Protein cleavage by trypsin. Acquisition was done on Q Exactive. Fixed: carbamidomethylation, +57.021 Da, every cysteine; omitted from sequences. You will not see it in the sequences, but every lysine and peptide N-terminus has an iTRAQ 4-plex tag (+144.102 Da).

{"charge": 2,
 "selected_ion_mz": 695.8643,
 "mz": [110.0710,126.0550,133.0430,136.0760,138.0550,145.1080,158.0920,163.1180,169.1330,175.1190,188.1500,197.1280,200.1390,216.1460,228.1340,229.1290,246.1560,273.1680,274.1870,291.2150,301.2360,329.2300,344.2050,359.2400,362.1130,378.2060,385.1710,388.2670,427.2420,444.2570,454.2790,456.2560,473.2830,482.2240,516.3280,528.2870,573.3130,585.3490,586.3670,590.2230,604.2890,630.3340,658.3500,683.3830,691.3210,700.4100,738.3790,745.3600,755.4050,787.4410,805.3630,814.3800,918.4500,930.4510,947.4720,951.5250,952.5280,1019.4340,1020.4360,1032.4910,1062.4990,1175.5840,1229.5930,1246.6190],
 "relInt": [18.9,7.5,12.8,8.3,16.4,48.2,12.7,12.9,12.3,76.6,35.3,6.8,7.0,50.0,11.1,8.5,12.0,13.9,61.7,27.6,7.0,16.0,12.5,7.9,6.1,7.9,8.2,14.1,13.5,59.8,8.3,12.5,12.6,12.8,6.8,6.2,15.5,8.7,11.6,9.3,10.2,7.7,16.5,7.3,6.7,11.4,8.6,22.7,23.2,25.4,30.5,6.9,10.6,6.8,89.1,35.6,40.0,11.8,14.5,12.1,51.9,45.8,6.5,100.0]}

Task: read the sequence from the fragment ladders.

With m/z 695.8643 and charge 2+, the precursor has a neutral mass of 1389.714 Da.

y series, reading in from the C-terminus, initial value water plus a proton (19.018):
y1 175.1190: +156.1012 = R
y2 246.1560: +71.0370 = A
y3 359.2400: +113.0840 = L/I
y4 473.2830: +114.0430 = N
y5 586.3670: +113.0840 = L/I
y6 700.4100: +114.0430 = N
y7 787.4410: +87.0310 = S
y8 947.4720: +160.0310 = C(+57.02)
y9 1062.4990: +115.0270 = D
y10 1175.5840: +113.0850 = L/I
Remainder from the last y ion to MH+: 215.14 = A with the terminal +144.10

b fragments, read from the N-terminus, starting with one proton (1.007):
b1 216.1460: +215.1387 = A with the terminal +144.10
b2 329.2300: +113.0840 = L/I
b3 444.2570: +115.0270 = D
b4 604.2890: +160.0320 = C(+57.02)
b5 691.3210: +87.0320 = S
b6 805.3630: +114.0420 = N
b7 918.4500: +113.0870 = L/I
b8 1032.4910: +114.0410 = N
Last b ion to whole peptide (MH+, less water): 340.22 = a gap that this step does not resolve

The peptide matched here is ALDCSNLNLAR; its mass is calculated as 1389.716 Da. Note that the steps do not separate L from I.

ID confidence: 99%
Interpreted peaks:
- imm(C(cam)), 133.04
- intact tag, 145.11
- y1-NH3, 158.09
- y1, 175.12
- a1, 188.15
- internal-NL-CO, 200.14
- b1, 216.15
- internal-NL, 228.13
- y2-NH3, 229.13
- y2, 246.16
- a2, 301.24
- b2, 329.23
- y3, 359.24
- internal-CSN, 362.11
- b3, 444.26
- y4-NH3, 456.26
- y4, 473.28
- y5, 586.37
- b4, 604.29
- y6-NH3, 683.38
- b5, 691.32
- y6, 700.41
- y7, 787.44
- b6, 805.36
- b7, 918.45
- y8-NH3, 930.45
- y8, 947.47
- b8, 1032.49
- y9, 1062.50
- y10, 1175.58